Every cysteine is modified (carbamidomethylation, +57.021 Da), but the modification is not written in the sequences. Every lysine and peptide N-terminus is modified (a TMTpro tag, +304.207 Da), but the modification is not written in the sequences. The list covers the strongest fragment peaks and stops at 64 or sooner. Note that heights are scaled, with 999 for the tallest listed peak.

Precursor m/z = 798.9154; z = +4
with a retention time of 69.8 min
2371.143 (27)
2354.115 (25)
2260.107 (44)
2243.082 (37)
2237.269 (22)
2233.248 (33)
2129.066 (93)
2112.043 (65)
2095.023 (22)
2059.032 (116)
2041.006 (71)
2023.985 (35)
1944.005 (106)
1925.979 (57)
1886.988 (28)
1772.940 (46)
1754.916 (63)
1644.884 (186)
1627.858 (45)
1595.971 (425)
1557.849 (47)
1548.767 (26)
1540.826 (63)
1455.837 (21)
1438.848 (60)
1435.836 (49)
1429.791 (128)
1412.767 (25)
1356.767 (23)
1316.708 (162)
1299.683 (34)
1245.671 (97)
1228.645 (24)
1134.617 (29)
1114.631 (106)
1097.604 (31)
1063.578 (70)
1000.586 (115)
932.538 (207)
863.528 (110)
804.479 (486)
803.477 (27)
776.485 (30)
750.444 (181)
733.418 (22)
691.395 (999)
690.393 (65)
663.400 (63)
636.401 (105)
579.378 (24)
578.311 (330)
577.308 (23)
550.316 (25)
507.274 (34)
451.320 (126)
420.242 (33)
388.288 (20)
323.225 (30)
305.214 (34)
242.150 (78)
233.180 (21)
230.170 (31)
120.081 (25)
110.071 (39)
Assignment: DSALIQMADGNQSQLAMNHLNGQK - almost certain, 99%
PTMs: only the fixed ones; Elemental formula: C121[13C]14H224N36[15N]4O44S2; Error: +0.4 ppm; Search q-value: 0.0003; Protein: Polypyrimidine tract-binding protein 2 (Ptbp2, Q66H20); Species: Rattus norvegicus; Order not shown by the fragments: none
Assigned peaks:
2371.143 (27) (y19-H2O)
2354.115 (25) (?)
2260.107 (44) (?)
2243.082 (37) (y18-H2O)
2237.269 (22) (?)
2233.248 (33) (?)
2129.066 (93) (?)
2112.043 (65) (y17-H2O)
2095.023 (22) (?)
2059.032 (116) (y16)
2041.006 (71) (y16-H2O)
2023.985 (35) (?)
1944.005 (106) (y15)
1925.979 (57) (y15-H2O)
1886.988 (28) (y14)
1772.940 (46) (y13)
1754.916 (63) (y13-H2O)
1644.884 (186) (y12)
1627.858 (45) (y12-NH3)
1595.971 (425) (?)
1557.849 (47) (y11)
1548.767 (26) (b12)
1540.826 (63) (y11-NH3)
1455.837 (21) (?)
1438.848 (60) (?)
1435.836 (49) (?)
1429.791 (128) (y10)
1412.767 (25) (y10-NH3)
1356.767 (23) (?)
1316.708 (162) (y9)
1299.683 (34) (y9-NH3)
1245.671 (97) (y8)
1228.645 (24) (y8-NH3)
1134.617 (29) (b8)
1114.631 (106) (y7)
1097.604 (31) (y7-NH3)
1063.578 (70) (b7)
1000.586 (115) (y6)
932.538 (207) (b6)
863.528 (110) (y5)
804.479 (486) (b5)
803.477 (27) (?)
776.485 (30) (a5)
750.444 (181) (y4)
733.418 (22) (y4-NH3)
691.395 (999) (b4)
690.393 (65) (?)
663.400 (63) (a4)
636.401 (105) (y3)
579.378 (24) (y2)
578.311 (330) (b3)
577.308 (23) (?)
550.316 (25) (a3)
507.274 (34) (b2)
451.320 (126) (y1)
420.242 (33) (b1)
388.288 (20) (?)
323.225 (30) (?)
305.214 (34) (whole tag)
242.150 (78) (int IQ)
233.180 (21) (?)
230.170 (31) (?)
120.081 (25) (?)
110.071 (39) (imm. H)

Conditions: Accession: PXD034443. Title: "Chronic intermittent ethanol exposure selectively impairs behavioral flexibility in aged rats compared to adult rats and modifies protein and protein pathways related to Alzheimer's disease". Taxonomy: Rattus norvegicus. The sample: material: hippocampus; time: aged (70 weeks old at start); tmt mix: ethanol gavage and water gavage rats; fraction: 2. Cleaved with trypsin. Instrument for these spectra: Q Exactive HF.